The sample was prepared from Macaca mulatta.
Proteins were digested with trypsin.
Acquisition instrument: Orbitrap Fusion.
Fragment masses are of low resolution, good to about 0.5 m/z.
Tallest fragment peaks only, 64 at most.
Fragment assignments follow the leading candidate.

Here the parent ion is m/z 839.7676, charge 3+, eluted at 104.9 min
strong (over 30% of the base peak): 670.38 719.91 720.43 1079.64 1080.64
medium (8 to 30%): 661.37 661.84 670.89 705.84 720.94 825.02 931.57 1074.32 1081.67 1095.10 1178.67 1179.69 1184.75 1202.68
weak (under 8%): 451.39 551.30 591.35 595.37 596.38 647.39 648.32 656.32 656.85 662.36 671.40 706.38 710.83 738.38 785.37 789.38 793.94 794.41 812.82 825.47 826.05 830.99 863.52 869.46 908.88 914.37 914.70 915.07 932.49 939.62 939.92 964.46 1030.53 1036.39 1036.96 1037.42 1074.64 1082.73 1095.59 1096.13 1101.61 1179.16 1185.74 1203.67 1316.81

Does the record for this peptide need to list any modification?
Yes, report a TMTpro tag on the N-terminus.

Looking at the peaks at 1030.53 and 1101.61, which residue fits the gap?
The match is alanine (A): gap 71.08, residue mass 71.04.

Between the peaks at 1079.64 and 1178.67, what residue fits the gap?
The observed gap, 99.03, agrees with the residue mass of valine (V), 99.07.

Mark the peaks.
1079.64 is y9, 719.91 is b10^2, 1080.64 is y9 M+1, 670.38 is b9^2, 661.37 is b9-H2O^2, 931.57 is b5, 1178.67 is y10, 1095.10 is b16^2, 1202.68 is b8, 825.02 is b12^2, 1101.61 is b7, 793.94 is y14^2, 1030.53 is b6, 1203.67 is b8 M+1, 932.49 is b5 M+1, 738.38 is y6, 591.35 is y5, 869.46 is y7

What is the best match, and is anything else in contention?
1) (tmtpro)-YSNFDVATHVPLMFYVPGR	99%

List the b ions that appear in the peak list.
b5, b6, b7, b8, b9, b10, b12 and b16.

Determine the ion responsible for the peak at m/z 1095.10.
Ion b16^2 is the peak at m/z 1095.10: the first 16 residues (YSNFDVATHVPLMFYV), charge 2+.

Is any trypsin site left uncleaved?
Count: 0.